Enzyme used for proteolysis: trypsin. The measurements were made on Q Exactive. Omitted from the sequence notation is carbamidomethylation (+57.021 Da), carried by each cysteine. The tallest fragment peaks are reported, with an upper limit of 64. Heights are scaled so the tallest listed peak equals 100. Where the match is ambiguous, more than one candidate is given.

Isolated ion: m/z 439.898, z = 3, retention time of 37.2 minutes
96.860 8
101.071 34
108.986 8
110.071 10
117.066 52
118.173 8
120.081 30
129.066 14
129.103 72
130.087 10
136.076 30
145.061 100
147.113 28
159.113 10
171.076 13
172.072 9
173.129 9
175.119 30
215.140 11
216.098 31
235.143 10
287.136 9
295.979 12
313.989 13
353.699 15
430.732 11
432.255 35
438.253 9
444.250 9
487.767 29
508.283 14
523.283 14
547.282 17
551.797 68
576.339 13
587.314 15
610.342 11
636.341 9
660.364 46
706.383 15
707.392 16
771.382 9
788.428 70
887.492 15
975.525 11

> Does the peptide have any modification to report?
Nope.

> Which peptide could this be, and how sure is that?
SGAGASVQLDKER
Probability correct: 0.99
Runners-up: none

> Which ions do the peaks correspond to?
imm(Q) (101.071) | a(2) (117.066) | internal-GA (129.066) | b(2) (145.061) | y(1) (175.119) | b(3) (216.098) | y(2)-NH3 (287.136) | y(3) (432.255) | y(7)^2 (444.250) | y(8)^2 (487.767) | y(9)^2 (523.283) | y(4) (547.282) | y(10)^2 (551.797) | y(11)^2 (587.314) | y(5) (660.364) | y(6) (788.428) | y(7) (887.492)